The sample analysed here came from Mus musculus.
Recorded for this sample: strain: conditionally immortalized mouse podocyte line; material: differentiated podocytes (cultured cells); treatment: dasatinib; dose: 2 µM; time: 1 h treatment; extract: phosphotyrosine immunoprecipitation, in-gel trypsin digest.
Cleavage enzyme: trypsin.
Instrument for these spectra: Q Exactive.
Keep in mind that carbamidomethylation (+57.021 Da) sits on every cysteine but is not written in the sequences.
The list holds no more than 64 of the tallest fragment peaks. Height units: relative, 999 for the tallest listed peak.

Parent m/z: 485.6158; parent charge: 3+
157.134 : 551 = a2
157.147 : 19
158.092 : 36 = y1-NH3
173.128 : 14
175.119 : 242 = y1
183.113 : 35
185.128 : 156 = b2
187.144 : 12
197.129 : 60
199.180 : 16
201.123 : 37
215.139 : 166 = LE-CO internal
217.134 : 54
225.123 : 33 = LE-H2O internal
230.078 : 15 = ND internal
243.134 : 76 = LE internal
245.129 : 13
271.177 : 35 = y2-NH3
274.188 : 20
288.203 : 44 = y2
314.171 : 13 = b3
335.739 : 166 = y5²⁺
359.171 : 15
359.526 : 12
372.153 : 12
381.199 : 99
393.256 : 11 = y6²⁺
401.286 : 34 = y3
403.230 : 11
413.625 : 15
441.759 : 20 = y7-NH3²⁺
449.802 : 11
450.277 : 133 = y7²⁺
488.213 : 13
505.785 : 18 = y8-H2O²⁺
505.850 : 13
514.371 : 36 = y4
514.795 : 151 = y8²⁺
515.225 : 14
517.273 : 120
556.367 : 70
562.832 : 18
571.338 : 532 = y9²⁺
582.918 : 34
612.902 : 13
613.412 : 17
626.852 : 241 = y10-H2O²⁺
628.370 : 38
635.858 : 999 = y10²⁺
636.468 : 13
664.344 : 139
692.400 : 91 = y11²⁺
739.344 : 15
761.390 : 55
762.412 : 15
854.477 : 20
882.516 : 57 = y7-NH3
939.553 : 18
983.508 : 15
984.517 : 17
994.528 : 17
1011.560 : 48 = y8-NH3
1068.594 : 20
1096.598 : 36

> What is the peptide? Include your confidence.
ALELENDRLLLR [99%]

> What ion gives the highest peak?
m/z 635.858, ion y10²⁺, the last 10 residues (ELENDRLLLR), charge 2+.

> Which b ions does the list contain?
b2 and b3.